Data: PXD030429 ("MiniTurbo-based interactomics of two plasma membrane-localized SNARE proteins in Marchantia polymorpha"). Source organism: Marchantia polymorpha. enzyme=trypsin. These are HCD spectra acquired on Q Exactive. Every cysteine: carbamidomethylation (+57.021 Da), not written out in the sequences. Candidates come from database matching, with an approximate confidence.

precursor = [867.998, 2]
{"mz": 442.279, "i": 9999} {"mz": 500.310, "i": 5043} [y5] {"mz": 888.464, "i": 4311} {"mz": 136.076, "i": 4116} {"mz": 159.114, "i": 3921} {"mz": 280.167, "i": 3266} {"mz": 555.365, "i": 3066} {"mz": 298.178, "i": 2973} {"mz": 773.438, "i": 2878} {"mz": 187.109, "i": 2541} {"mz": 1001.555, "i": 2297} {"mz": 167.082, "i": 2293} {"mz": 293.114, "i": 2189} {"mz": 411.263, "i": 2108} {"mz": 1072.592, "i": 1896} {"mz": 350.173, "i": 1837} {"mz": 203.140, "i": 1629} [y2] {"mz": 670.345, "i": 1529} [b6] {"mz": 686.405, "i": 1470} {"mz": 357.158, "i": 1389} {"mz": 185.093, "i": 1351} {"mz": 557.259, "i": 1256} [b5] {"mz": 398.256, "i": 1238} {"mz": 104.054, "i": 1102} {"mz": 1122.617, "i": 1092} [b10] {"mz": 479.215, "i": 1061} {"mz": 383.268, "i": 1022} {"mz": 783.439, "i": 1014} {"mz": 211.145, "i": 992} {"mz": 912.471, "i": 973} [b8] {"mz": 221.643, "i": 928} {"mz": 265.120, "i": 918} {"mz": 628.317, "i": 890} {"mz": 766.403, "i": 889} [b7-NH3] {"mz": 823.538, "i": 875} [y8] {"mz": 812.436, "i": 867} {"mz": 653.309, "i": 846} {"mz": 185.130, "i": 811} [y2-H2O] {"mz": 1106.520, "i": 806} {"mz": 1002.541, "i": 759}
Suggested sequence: LNEAELIEPLIPSILA (good)
PTMs: none | Elemental formula: C80H135N17O25 | Monoisotopic mass: 1733.9815 Da | Bonds covered: 6 of 15 | Organism: Marchantia polymorpha | Stretches of unproven order: L1-E5, I7-E8, P9-L10, P12-I14, L15-A16